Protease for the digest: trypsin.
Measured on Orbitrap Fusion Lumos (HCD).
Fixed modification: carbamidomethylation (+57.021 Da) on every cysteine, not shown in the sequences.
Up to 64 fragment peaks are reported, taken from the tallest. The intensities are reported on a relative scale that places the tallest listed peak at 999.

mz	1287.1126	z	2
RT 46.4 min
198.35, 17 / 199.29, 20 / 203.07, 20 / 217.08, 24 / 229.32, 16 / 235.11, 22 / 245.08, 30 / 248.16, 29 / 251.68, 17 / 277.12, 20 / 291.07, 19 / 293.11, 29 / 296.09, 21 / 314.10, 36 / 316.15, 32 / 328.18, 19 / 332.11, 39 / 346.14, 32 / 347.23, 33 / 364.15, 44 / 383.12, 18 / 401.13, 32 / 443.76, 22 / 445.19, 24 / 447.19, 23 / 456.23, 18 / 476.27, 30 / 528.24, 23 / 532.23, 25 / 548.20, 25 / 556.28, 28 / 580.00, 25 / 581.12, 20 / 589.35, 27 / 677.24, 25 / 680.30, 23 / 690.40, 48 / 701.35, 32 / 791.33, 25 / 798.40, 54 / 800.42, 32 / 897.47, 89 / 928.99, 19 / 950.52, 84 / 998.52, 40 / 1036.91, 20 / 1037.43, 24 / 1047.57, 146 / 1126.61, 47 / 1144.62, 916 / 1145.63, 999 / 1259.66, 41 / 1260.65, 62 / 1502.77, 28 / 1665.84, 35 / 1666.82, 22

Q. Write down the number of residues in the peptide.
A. 22 residues in total.

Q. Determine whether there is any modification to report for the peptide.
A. No.

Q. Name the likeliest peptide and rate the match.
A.
  LSDESFETYELDPPPYTLEVTK [0.99]

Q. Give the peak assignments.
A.
ion	m/z
int(SD)	203.07
int(ES)	217.08
int(SF)	235.11
int(DE)	245.08
y2	248.16
int(FE)	277.12
int(YE)	293.11
int(SDE-H2O)	314.10
b3	316.15
int(SDE)	332.11
int(ESF-H2O)	346.14
y3	347.23
int(ESF)	364.15
b4	445.19
y4	476.27
b5	532.23
int(PPPYT)	556.28
y5	589.35
y6	690.40
int(PPYTLE)	701.35
y8	950.52
y9	1047.57
y10-H2O	1126.61
y10	1144.62
y10+i	1145.63
y11	1259.66
y11+i	1260.65

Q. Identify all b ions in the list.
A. b3, b4 and b5.

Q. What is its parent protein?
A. Pyruvate dehydrogenase E1 component subunit alpha, mitochondrial (CTHT_0069820, G0SHF3, Chaetomium thermophilum), residues 56 to 77.